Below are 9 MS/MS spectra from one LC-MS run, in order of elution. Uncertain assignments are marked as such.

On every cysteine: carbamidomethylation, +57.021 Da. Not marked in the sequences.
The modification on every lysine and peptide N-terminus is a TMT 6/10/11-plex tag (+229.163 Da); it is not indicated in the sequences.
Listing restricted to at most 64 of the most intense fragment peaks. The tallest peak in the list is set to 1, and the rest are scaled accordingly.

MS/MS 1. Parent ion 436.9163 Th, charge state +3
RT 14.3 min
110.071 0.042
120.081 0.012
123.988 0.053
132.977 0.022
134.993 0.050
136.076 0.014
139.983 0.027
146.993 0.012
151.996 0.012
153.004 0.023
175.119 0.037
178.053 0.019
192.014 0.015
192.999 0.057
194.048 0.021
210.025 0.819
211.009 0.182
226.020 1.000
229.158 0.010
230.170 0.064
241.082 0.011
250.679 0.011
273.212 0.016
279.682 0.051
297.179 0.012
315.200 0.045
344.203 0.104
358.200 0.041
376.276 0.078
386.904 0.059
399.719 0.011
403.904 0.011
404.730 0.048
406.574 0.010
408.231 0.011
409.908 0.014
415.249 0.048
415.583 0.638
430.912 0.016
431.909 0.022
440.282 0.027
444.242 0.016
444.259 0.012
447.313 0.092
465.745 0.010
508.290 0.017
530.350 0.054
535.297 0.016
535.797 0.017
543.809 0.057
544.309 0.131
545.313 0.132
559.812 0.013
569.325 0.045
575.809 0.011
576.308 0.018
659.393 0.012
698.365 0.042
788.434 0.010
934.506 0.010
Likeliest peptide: AREEM(+15.99)AK - 0.90
Molecular formula: C49[13C]8H99N13[15N]2O17S
Precursor mass error: -0.2 ppm
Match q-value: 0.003
Organism: Mus musculus
Neutral mass: 1307.727 Da
Assignments: 229.158 -> b2^2+, 230.170 -> intact tag, 273.212 -> a1, 358.200 -> b4^2+, 376.276 -> y1, 415.583 -> prec-64^3+, 430.912 -> prec-18^3+, 440.282 -> b2-17, 447.313 -> y2, 530.350 -> y3-64, 569.325 -> b3-17, 659.393 -> y4-64, 698.365 -> b4-17, 788.434 -> y5-64

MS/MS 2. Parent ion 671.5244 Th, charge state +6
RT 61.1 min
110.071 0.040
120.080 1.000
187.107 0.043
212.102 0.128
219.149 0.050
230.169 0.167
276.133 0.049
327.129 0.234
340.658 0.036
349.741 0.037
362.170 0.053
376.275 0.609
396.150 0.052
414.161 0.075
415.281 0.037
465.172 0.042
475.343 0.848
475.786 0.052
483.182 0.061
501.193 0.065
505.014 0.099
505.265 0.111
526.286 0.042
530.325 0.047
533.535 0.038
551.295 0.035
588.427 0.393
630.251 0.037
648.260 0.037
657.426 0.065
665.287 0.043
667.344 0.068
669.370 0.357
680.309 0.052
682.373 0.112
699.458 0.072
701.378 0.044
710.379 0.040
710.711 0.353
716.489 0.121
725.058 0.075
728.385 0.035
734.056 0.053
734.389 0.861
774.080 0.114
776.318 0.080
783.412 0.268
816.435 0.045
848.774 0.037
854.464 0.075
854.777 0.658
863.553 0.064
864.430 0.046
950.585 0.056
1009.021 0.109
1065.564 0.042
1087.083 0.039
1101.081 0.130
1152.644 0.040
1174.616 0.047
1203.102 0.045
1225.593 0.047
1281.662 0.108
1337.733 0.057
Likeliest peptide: LKETEYDVRDHGDLAFVDVPNDSSFQIVK - 0.99
Molecular formula: C172[13C]12H286N41[15N]3O56
Precursor mass error: -4.2 ppm
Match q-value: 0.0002
Organism: Mus musculus
Neutral mass: 4023.103 Da
Assignments: 110.071 -> immonium H, 120.080 -> immonium F, 212.102 -> int. PN, 230.169 -> intact tag, 276.133 -> int. FQ, 327.129 -> int. PND, 362.170 -> int. FVD, 376.275 -> y1, 414.161 -> int. PNDS, 415.281 -> b3^2+, 475.343 -> y2, 501.193 -> int. PNDSS, 530.325 -> b5^2+, 588.427 -> y3, 648.260 -> int. PNDSSF, 669.370 -> b7^2+, 682.373 -> y10^2+, 699.458 -> y4-17, 710.711 -> b14^3+, 716.489 -> y4, 734.389 -> b15^3+, 783.412 -> b16^3+, 816.435 -> b17^3+, 854.464 -> b10^2+, 854.777 -> b18^3+, 863.553 -> y5, 950.585 -> y6, 1009.021 -> b13^2+, 1065.564 -> b14^2+, 1101.081 -> b15^2+, 1152.644 -> y8, 1174.616 -> b16^2+, 1281.662 -> b18^2+, 1337.733 -> b7

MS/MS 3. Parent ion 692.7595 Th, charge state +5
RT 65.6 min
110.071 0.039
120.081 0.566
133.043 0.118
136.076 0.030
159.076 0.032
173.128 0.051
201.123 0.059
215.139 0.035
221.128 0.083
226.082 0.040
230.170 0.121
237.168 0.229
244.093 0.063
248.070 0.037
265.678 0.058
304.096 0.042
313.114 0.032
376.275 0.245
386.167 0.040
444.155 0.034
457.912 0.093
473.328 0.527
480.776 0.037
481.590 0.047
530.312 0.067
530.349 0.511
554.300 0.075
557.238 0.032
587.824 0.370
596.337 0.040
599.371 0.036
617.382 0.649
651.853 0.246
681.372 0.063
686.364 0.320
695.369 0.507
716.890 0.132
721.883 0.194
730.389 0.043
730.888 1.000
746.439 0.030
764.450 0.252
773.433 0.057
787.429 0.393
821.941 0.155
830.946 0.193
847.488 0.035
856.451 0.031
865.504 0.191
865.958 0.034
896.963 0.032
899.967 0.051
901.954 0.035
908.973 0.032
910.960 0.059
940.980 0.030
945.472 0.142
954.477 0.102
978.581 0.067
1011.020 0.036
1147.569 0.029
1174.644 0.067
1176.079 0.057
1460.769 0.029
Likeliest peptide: YRLPSNVDQSALSCSLSADGMLTFSGPK - 0.99
Molecular formula: C144[13C]8H245N37[15N]2O48S2
Precursor mass error: +0.9 ppm
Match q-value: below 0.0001
Organism: Mus musculus
Neutral mass: 3458.761 Da
Assignments: 120.081 -> immonium F, 133.043 -> immonium C(cam), 136.076 -> immonium Y, 159.076 -> int. SA, 173.128 -> int. LS-28, 201.123 -> int. LS, 215.139 -> int. LT, 230.170 -> intact tag, 237.168 -> y2^2+, 244.093 -> int. DQ, 248.070 -> int. SC, 265.678 -> y3^2+, 304.096 -> int. DGM, 376.275 -> y1, 473.328 -> y2, 480.776 -> b6^2+, 530.312 -> b7^2+, 530.349 -> y3, 587.824 -> b8^2+, 599.371 -> y4-18, 617.382 -> y4, 651.853 -> b9^2+, 686.364 -> b10-18^2+, 695.369 -> b10^2+, 721.883 -> b11-18^2+, 730.888 -> b11^2+, 746.439 -> y5-18, 764.450 -> y5, 787.429 -> b12^2+, 821.941 -> b13-18^2+, 830.946 -> b13^2+, 847.488 -> y6-18, 865.504 -> y6, 901.954 -> b14-18^2+, 910.960 -> b14^2+, 945.472 -> b15-18^2+, 954.477 -> b15^2+, 978.581 -> y7, 1011.020 -> b16^2+, 1147.569 -> b19^2+, 1174.644 -> b8, 1176.079 -> b20^2+, 1460.769 -> b11

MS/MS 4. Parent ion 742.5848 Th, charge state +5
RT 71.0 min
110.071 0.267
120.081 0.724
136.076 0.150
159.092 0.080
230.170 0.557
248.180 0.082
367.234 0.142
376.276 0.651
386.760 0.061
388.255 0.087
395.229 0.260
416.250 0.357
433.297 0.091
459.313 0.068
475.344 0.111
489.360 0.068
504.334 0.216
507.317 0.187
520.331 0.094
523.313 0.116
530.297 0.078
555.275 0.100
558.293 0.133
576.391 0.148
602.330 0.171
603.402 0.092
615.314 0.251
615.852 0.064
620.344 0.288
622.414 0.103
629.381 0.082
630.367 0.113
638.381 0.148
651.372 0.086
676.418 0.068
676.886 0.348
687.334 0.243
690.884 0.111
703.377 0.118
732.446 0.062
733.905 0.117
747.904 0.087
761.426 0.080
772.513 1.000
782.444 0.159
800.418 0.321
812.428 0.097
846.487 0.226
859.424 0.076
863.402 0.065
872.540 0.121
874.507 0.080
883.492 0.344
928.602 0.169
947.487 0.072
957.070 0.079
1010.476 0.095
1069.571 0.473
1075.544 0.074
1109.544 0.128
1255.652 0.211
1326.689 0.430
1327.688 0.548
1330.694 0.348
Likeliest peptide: SAAPESPGYQWLSDGSGVFEIAEASGVRPGTK - 0.60
Neutral mass: 3707.888 Da
Assignments: 120.081 -> immonium F, 136.076 -> immonium Y, 159.092 -> immonium W, 230.170 -> intact tag, 376.276 -> y1, 459.313 -> y2-18, 615.852 -> y10^2+, 651.372 -> y11^2+, 947.487 -> y25^3+

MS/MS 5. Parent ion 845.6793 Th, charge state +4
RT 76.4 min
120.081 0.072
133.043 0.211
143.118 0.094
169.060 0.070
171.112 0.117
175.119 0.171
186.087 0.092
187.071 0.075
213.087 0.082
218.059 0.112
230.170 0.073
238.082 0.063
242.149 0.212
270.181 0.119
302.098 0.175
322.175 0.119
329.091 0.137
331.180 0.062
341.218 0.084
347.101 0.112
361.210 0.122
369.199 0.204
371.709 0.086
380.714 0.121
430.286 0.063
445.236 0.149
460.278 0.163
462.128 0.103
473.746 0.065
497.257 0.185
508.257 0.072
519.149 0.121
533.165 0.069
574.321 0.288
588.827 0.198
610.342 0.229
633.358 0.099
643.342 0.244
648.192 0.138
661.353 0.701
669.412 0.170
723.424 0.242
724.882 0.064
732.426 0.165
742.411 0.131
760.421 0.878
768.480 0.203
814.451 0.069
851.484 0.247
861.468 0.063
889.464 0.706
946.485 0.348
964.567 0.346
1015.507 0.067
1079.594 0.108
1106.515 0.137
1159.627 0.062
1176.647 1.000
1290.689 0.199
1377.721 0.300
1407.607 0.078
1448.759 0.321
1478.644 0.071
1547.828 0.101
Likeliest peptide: MVNSVEGCADDALAGLVASNPDLQLLQGHR - 0.99
Molecular formula: C139[13C]4H236N41[15N]O48S2
Precursor mass error: +0.5 ppm
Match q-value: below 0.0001
Organism: Mus musculus
Neutral mass: 3378.688 Da
Assignments: 133.043 -> immonium C(cam), 143.118 -> int. GL-28, 169.060 -> int. EG-18, 171.112 -> int. GL, 175.119 -> y1, 186.087 -> int. QG, 187.071 -> int. EG, 213.087 -> int. PD, 218.059 -> int. GC, 230.170 -> intact tag, 242.149 -> int. LQ, 270.181 -> int. GLV, 302.098 -> int. ADD, 329.091 -> int. EGC-18, 341.218 -> int. AGLV, 347.101 -> int. EGC, 361.210 -> b1, 369.199 -> y3, 460.278 -> b2, 462.128 -> int. CADD, 497.257 -> y4, 574.321 -> b3, 588.827 -> y10^2+, 610.342 -> y5, 633.358 -> a4, 643.342 -> b4-18, 661.353 -> b4, 723.424 -> y6, 724.882 -> y13^2+, 732.426 -> a5, 742.411 -> b5-18, 760.421 -> b5, 851.484 -> y7, 861.468 -> a6, 889.464 -> b6, 946.485 -> b7, 964.567 -> y8, 1079.594 -> y9, 1106.515 -> b8, 1159.627 -> y10-17, 1176.647 -> y10, 1290.689 -> y11, 1377.721 -> y12, 1407.607 -> b11, 1448.759 -> y13, 1478.644 -> b12, 1547.828 -> y14

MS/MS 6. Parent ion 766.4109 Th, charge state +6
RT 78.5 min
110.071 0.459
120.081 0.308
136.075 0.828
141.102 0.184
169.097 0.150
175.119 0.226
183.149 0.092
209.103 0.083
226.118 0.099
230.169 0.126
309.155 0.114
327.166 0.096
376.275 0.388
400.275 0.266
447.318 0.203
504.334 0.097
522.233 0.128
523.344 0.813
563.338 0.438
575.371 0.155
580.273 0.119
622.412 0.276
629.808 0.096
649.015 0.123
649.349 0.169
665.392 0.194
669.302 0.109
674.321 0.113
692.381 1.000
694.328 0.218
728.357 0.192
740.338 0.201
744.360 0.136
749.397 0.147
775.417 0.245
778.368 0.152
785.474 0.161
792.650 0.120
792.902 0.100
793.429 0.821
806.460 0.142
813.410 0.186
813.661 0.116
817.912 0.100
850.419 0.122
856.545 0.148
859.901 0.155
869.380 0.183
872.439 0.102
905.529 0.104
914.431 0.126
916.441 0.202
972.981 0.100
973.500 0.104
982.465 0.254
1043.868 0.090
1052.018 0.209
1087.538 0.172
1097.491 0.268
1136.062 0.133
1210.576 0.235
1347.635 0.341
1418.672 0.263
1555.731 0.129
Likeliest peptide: VM(+15.99)DHPGNYVEPTIVTGLAHDAPIVHQETFAPILYVFK - 0.60
Neutral mass: 4592.422 Da
Assignments: 110.071 -> immonium H, 120.081 -> immonium F, 136.075 -> immonium Y, 230.169 -> intact tag, 376.275 -> y1, 523.344 -> y2, 580.273 -> b8^2+, 622.412 -> y3, 629.808 -> b9^2+, 694.328 -> b10^2+, 728.357 -> b4, 785.474 -> y4
Likely also present: GIYETPAGTILYHAHLDIEAFTMDR, charge 4, m/z 766.64; its peaks: 175.119 -> y1, 400.275 -> b2, 522.233 -> y4, 563.338 -> b3, 669.302 -> y5, 692.381 -> b4, 740.338 -> y6, 793.429 -> b5, 869.380 -> y7, 982.465 -> y8, 1097.491 -> y9, 1210.576 -> y10, 1347.635 -> y11, 1418.672 -> y12, 1555.731 -> y13

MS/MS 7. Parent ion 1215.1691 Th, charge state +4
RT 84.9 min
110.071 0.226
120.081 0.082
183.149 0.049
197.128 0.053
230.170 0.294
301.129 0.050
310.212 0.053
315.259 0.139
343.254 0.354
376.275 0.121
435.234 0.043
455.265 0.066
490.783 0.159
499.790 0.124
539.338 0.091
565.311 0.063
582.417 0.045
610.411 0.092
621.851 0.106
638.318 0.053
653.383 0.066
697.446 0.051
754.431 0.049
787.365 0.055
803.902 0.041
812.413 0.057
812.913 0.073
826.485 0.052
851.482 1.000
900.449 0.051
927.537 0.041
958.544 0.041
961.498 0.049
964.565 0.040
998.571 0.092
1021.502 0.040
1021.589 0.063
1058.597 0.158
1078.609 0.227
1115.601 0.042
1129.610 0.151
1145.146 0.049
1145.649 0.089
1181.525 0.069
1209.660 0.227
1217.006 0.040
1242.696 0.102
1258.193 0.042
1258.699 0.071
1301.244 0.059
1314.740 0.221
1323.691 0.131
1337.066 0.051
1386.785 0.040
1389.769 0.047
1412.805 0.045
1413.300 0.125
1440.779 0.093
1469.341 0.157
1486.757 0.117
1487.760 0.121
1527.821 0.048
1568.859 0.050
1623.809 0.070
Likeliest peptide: LPGISETAMIFAGVDVTKEPIPVLPTVHYNMGGIPTNYK - 0.99
Molecular formula: C215[13C]12H361N48[15N]3O61S2
Precursor mass error: +0.1 ppm
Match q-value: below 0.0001
Organism: Mus musculus
Neutral mass: 4856.647 Da
Assignments: 110.071 -> immonium H, 120.081 -> immonium F, 197.128 -> int. PV, 230.170 -> intact tag, 301.129 -> int. HY, 310.212 -> int. IPV, 315.259 -> a1, 343.254 -> b1, 376.275 -> y1, 435.234 -> int. PTVH, 539.338 -> y2, 582.417 -> a4, 610.411 -> b4, 653.383 -> y3, 697.446 -> b5, 754.431 -> y4, 803.902 -> y12-17^2+, 812.413 -> y12^2+, 812.913 -> y12^2+ iso1, 826.485 -> b6, 851.482 -> y5, 927.537 -> b7, 964.565 -> y6, 998.571 -> b8, 1021.589 -> y7, 1078.609 -> y8, 1115.601 -> y18^2+, 1129.610 -> b9, 1145.146 -> b18^2+, 1145.649 -> b18^2+ iso1, 1209.660 -> y9, 1217.006 -> b30^3+, 1242.696 -> b10, 1258.193 -> b20^2+, 1258.699 -> b20^2+ iso1, 1314.740 -> b21^2+, 1323.691 -> y10, 1389.769 -> b11, 1412.805 -> b23^2+, 1413.300 -> b23^2+ iso1, 1469.341 -> b24^2+, 1486.757 -> y11, 1487.760 -> y11 iso1, 1623.809 -> y12

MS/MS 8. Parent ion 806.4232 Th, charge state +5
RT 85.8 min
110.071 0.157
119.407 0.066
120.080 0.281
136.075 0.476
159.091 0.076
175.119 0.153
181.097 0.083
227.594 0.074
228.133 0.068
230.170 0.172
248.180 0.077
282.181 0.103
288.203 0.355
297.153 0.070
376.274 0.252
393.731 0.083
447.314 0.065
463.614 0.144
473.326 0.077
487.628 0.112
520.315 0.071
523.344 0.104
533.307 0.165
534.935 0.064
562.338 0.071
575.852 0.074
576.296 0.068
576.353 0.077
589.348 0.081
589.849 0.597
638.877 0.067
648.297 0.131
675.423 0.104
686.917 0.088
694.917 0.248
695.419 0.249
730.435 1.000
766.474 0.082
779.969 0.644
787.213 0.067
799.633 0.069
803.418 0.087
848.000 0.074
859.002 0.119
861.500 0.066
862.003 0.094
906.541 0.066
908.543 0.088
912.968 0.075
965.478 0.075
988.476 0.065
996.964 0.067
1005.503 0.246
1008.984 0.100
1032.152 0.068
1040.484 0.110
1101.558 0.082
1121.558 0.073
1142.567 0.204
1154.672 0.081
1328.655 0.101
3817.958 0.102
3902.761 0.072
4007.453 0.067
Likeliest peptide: DKHPELPLAVYQVSGEFAM(+15.99)LWHGAQAGAFDLR - 0.90
Molecular formula: C179[13C]8H281N45[15N]2O50S
Precursor mass error: -0.6 ppm
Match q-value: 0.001
Organism: Mus musculus
Neutral mass: 4027.080 Da
Assignments: 110.071 -> immonium H, 120.080 -> immonium F, 136.075 -> immonium Y, 159.091 -> immonium W, 175.119 -> y1, 228.133 -> int. QV, 230.170 -> intact tag, 282.181 -> int. PLA, 288.203 -> y2, 463.614 -> b8^3+, 520.315 -> b10^3+, 533.307 -> b5^2+, 589.849 -> b6^2+, 694.917 -> b8^2+, 695.419 -> b8^2+ iso1, 730.435 -> b9^2+, 779.969 -> b10^2+, 861.500 -> b11^2+, 862.003 -> b11^2+ iso1, 988.476 -> y10-17, 996.964 -> y18^2+, 1005.503 -> y10, 1040.484 -> y19^2+, 1142.567 -> y11, 1328.655 -> y12

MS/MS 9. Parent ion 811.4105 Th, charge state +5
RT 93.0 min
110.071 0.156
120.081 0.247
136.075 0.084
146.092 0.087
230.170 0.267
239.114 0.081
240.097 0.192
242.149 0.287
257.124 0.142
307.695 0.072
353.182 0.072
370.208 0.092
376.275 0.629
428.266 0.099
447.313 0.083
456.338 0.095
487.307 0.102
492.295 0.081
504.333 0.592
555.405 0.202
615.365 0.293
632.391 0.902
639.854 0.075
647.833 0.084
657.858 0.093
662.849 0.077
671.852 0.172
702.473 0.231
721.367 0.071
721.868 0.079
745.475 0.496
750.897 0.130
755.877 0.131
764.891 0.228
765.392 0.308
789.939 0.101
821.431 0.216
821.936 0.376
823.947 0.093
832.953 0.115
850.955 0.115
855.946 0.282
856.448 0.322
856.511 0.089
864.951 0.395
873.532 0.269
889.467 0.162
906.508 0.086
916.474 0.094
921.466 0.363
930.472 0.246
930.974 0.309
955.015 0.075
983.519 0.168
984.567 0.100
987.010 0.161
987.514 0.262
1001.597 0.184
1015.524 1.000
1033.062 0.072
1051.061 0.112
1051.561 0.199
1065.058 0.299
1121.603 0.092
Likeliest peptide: QVNHIEQSEFSLENLASTINDLFGAGTETTSTTLR - 0.60
Neutral mass: 4052.016 Da
Assignments: 110.071 -> immonium H, 120.081 -> immonium F, 230.170 -> intact tag, 647.833 -> b9^2+, 721.367 -> b10^2+, 721.868 -> b10^2+ iso1, 755.877 -> b11-18^2+, 764.891 -> b11^2+, 765.392 -> b11^2+ iso1, 821.431 -> b12^2+, 821.936 -> b12^2+ iso1
Likely also present: LLVFPM(+15.99)DGSHWLSMLGVIQQLQQK, charge 4, m/z 811.45; its peaks: 376.275 -> y1, 456.338 -> b2, 504.333 -> y2, 555.405 -> b3, 632.391 -> y3, 702.473 -> b4, 745.475 -> y4, 873.532 -> y5, 1001.597 -> y6

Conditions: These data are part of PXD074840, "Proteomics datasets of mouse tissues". Source organism: Mus musculus. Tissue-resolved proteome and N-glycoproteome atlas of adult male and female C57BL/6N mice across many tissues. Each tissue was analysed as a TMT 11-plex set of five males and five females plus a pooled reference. Recorded for this sample: strain: C57BL/6N; sex: male and female mixed in TMT set. The proteins had been digested by trypsin. Spectra from Orbitrap Exploris 240, fragmentation method HCD.